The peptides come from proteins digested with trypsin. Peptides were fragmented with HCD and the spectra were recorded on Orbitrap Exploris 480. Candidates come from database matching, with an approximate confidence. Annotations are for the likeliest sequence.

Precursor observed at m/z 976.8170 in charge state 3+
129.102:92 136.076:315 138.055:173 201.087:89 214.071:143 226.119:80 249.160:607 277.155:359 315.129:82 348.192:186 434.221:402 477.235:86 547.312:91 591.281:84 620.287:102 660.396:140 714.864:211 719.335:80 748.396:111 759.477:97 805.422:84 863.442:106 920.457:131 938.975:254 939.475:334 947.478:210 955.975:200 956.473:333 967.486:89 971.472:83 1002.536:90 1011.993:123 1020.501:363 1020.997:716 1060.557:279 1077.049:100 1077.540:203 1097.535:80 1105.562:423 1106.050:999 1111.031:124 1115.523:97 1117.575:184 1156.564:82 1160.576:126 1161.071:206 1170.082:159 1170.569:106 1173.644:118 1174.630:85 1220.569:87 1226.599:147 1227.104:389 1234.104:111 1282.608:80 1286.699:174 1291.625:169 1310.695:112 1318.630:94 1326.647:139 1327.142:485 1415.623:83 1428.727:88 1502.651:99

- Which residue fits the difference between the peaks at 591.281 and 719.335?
  Delta = 128.054; match: glutamine (Q) (residue mass 128.059).

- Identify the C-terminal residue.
  Arginine [R].

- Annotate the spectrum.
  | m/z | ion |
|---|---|
| 1020.997 | y19++ 13C |
| 249.160 | a2 |
| 1105.562 | y21++ |
| 434.221 | y4 |
| 1227.104 | y23++ 13C |
| 1020.501 | y19++ |
| 277.155 | b2 |
| 956.473 | y18++ 13C |
| 136.076 | imm Y |
| 1060.557 | y10 |
| 947.478 | y9 |
| 1161.071 | y22-NH3++ |
| 955.975 | y18++ |
| 348.192 | b3 |
| 1226.599 | y23++ |
| 1326.647 | y25++ |
| 920.457 | y17++ |
| 1160.576 | y22-H2O++ |
| 1011.993 | y19-NH3++ |
| 1173.644 | y11 |
| 1310.695 | y12 |
| 620.287 | y6 |
| 1077.049 | y20++ |
| 201.087 | internal-AE |
| 477.235 | b4 |
| 591.281 | b5 |
| 805.422 | y15++ |
| 315.129 | internal-AEN |
| 1282.608 | y24-NH3++ |
| 719.335 | b6 |

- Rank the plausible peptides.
  YIAENQGIEADDDALHIIAQKADGAMR, firm